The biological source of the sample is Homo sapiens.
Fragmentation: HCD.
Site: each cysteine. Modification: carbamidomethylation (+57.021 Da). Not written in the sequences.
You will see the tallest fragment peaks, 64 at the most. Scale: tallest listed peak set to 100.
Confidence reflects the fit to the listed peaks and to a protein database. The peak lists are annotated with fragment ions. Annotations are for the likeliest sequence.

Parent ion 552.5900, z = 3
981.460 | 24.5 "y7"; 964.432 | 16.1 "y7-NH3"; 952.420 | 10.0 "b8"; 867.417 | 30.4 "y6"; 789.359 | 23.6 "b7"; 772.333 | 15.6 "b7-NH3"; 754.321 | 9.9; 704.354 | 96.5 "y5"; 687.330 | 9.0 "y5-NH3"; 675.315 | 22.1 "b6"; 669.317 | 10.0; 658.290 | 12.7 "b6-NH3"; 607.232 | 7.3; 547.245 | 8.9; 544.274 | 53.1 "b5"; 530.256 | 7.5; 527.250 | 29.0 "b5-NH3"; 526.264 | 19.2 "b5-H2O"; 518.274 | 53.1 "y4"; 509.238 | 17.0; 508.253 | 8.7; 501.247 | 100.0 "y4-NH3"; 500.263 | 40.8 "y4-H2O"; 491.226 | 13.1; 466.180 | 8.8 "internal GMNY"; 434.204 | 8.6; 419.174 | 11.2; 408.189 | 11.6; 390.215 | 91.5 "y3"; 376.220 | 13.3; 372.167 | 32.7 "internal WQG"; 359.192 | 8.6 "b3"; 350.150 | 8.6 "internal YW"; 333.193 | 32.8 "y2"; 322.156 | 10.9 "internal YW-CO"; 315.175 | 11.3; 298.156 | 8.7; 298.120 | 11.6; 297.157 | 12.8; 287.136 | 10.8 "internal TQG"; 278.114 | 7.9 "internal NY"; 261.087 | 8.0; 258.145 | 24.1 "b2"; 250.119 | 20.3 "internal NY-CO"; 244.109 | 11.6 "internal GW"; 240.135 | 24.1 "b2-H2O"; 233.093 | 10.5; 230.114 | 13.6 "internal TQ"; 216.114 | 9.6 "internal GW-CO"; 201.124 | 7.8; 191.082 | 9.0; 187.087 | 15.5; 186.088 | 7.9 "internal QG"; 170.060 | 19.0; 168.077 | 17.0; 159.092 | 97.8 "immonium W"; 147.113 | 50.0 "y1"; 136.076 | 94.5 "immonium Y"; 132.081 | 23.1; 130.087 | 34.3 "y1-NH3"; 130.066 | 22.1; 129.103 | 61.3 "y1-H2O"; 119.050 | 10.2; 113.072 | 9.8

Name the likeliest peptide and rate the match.
KETQGMNYWQGWK (high, 99%)